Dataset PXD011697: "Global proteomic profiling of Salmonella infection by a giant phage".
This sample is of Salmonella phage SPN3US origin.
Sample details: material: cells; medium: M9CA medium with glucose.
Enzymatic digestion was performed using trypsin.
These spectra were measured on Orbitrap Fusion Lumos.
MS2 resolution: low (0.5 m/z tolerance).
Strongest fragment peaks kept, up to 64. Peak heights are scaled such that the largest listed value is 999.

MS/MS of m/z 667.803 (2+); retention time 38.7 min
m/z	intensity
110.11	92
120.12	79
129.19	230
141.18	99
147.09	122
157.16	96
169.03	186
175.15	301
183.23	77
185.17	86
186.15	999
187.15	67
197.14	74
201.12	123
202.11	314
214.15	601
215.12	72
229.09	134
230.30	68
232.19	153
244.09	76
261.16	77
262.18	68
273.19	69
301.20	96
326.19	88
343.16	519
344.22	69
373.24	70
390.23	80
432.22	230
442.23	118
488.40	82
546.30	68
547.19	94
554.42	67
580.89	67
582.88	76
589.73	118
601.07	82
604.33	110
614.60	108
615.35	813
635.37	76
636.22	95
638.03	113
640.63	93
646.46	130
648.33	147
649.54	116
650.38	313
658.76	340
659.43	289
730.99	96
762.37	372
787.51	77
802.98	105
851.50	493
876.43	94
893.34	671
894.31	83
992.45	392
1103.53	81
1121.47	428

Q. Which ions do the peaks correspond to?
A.
m/z 175.15: y1 +R
m/z 232.19: y2 +G
m/z 432.22: y4 +AE
m/z 547.19: y5 +D
m/z 648.33: y6 +T
m/z 762.37: y7 +N
m/z 893.34: y8 +M
m/z 992.45: y9 +V
m/z 1121.47: y10 +E
m/z 214.15: b2 +NV
m/z 343.16: b3 +E
m/z 442.23: b4 +V
m/z 157.16: y1-H2O
m/z 876.43: y8-NH3
m/z 197.14: b2-NH3
m/z 326.19: b3-NH3
m/z 186.15: a2
m/z 1103.53: b10 or y10-H2O
m/z 658.76: prec-H2O^2
m/z 894.31: y8 13C

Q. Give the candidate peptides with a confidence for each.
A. NVEVMNTDAEGR (high, 99%)

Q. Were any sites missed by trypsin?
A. There are none.

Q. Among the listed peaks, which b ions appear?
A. b2, b3 and b4.